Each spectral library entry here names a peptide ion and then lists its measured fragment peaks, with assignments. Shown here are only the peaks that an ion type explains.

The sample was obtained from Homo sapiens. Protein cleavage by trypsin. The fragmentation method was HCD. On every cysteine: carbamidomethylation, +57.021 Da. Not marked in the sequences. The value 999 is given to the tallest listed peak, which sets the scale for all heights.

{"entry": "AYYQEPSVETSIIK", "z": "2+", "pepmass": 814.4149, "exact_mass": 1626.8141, "peakList": [[136.076, 470, "Imm-Y"], [147.113, 27, "y1+"], [207.113, 207, "a2+"], [230.113, 27, "int QE-CO"], [235.108, 217, "b2+"], [240.097, 23, "int QE-H2O"], [258.108, 108, "int QE"], [260.197, 37, "y2+"], [284.160, 17, "int PSV"], [292.129, 361, "int YQ"], [299.139, 29, "int YY-CO"], [327.133, 19, "int YY"], [373.279, 14, "y3+"], [398.171, 89, "b3+"], [413.203, 54, "int EPSV"], [421.171, 137, "int YQE"], [455.190, 27, "int YYQ"], [460.312, 43, "y4+"], [487.282, 59, "y9++"], [514.251, 30, "int PSVET"], [526.229, 46, "b4+"], [561.361, 67, "y5+"], [601.283, 25, "int PSVETS"], [606.827, 47, "y11-H2O++"], [627.277, 29, "a5+"], [637.261, 15, "b5-H2O+"], [655.271, 80, "b5+"], [688.852, 22, "y12-NH3++"], [690.402, 85, "y6+"], [789.476, 21, "y7+"], [876.503, 48, "y8+"], [955.546, 32, "y9-H2O+"], [956.529, 15, "y9-NH3+"], [973.556, 999, "y9+"], [1084.586, 63, "y10-H2O+"], [1102.599, 268, "y10+"], [1212.646, 20, "y11-H2O+"], [1213.634, 101, "y11-NH3+"], [1230.656, 87, "y11+"], [1393.720, 47, "y12+"]]}
Confidence: 0.99